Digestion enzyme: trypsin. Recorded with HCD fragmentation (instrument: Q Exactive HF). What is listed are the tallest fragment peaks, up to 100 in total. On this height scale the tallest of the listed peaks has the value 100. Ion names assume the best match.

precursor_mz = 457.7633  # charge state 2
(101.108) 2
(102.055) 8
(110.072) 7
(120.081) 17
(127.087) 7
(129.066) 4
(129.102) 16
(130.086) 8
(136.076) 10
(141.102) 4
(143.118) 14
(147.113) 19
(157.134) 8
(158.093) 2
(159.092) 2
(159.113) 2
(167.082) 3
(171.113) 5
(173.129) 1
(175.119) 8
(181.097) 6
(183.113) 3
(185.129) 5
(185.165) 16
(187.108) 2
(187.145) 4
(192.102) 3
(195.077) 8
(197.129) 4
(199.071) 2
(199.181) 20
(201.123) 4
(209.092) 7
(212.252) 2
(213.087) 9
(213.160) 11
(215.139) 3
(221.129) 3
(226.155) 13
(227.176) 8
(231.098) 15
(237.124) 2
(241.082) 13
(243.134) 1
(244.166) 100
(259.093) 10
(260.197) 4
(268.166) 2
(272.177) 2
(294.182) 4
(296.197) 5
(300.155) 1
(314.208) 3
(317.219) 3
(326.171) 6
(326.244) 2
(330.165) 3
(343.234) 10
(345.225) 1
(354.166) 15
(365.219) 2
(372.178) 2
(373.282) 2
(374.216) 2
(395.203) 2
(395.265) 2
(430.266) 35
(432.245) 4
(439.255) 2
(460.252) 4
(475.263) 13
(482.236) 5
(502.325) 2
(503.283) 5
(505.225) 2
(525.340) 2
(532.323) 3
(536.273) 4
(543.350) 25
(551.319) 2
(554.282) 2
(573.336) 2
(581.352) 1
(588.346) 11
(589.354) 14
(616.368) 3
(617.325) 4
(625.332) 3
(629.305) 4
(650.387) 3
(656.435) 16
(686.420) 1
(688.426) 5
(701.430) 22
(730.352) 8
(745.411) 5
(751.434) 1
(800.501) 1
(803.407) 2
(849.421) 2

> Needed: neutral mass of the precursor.
The value is 913.512 Da, the product of (m/z − 1.00728) and 2.

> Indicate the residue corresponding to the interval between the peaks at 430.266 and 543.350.
Difference 113.084, in line with leucine or isoleucine (L/I) (residue mass 113.084).

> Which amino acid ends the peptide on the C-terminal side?
That is lysine (K).

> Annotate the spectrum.
mz,ion
147.113,y1
244.166,y2
343.234,y3
430.266,y4
543.350,y5
272.177,y5++
656.435,y6
259.093,b2
372.178,b3
129.102,y1-H2O
130.086,y1-NH3
226.155,y2-H2O
525.340,y5-H2O
241.082,b2-H2O
354.166,b3-H2O
554.282,b5-H2O
102.055,a1
231.098,a2
296.197,int. LLS-H2O
314.208,int. LLS
101.108,imm K

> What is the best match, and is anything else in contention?
* EELLSVPK 99%